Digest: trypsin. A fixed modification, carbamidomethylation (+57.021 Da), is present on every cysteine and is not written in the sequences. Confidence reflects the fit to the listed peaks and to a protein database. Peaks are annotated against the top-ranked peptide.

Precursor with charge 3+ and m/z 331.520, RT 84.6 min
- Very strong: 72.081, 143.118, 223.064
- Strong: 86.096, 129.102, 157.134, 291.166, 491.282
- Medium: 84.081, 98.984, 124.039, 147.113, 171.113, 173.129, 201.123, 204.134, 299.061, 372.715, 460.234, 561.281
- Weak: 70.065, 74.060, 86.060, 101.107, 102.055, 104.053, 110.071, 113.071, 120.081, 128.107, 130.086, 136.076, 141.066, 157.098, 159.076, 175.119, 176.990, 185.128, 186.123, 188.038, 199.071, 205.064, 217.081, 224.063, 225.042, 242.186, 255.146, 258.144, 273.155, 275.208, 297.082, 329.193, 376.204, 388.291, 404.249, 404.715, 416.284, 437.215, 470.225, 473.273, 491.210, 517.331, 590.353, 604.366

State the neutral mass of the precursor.
The m/z less the proton mass (1.00728), all multiplied by 3, is 991.538 Da.

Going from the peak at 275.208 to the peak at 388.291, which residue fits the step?
The gap amounts to 113.083; the matching residue is leucine or isoleucine (L/I) at residue mass 113.084.

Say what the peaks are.
mz,ion
147.113,y1
74.060,y1 2+
275.208,y2
388.291,y3
517.331,y4
604.366,y5
376.204,y6 2+
404.715,y7 2+
185.128,b2
129.102,y1-H2O
130.086,y1-NH3
372.715,y7-CH4SO 2+
157.134,a2
84.081,imm K-NH3
86.096,imm L/I
101.107,imm K
102.055,imm E
104.053,imm M

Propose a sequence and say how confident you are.
#1 AIGM[+15.9949]SELKK | confident